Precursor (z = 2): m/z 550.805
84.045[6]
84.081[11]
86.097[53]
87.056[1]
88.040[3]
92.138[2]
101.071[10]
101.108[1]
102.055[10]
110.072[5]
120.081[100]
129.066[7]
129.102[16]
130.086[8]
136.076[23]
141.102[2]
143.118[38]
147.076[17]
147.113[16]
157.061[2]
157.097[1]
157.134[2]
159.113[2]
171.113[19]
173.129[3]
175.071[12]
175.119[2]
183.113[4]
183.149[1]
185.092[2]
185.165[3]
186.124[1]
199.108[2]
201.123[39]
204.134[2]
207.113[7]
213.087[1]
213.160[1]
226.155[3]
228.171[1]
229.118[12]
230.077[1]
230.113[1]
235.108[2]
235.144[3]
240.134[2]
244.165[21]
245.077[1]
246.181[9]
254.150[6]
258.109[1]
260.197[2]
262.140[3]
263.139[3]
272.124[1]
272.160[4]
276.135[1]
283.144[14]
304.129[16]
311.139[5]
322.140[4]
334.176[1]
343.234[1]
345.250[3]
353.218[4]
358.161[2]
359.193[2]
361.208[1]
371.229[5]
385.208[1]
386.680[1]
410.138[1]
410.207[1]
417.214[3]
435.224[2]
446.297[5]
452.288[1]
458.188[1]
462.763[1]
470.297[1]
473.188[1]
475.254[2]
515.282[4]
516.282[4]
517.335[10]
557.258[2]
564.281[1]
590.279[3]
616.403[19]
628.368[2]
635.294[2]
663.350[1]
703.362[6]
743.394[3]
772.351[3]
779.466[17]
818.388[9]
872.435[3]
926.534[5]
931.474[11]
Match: SSFYVATVVK, probability 0.99
PTMs: none
Theoretical neutral mass: 1099.5914 Da
Intensity explained: 45%
Bonds covered: 8 of 9
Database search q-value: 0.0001
From protein: Peptidase U32 (Cthe_1010, A3DE63)
Taxon: Acetivibrio thermocellus
Measured neutral mass: 1099.595 Da
Stretches of unproven order: none
Marked peaks: immonium K-NH3 = 84.08 | immonium K = 101.11 | immonium F = 120.08 | y(1)-H2O = 129.10 | y(1)-NH3 = 130.09 | immonium Y = 136.08 | a(2) = 147.08 | y(1) = 147.11 | b(2)-H2O = 157.06 | b(2) = 175.07 | y(2)-H2O = 228.17 | y(2) = 246.18 | internal VAT-H2O = 254.15 | internal VAT = 272.16 | b(3)-H2O = 304.13 | b(3) = 322.14 | internal YVA = 334.18 | y(3) = 345.25 | internal VATV = 371.23 | internal FYV = 410.21 | internal YVAT = 435.22 | y(4) = 446.30 | y(5) = 517.34 | y(6) = 616.40 | y(7) = 779.47 | y(8) = 926.53

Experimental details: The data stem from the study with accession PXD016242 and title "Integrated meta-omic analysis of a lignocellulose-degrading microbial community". Conditions of this sample: organism: SEM1b microbial consortium (Ruminiclostridium thermocellum, Coprothermobacter proteolyticus, Methanothermobacter thermautotrophicus and others); material: cells from culture; medium: spruce cellulose medium; time: 23 h. The enzyme used for digestion was trypsin. Instrument: Q Exactive, HCD.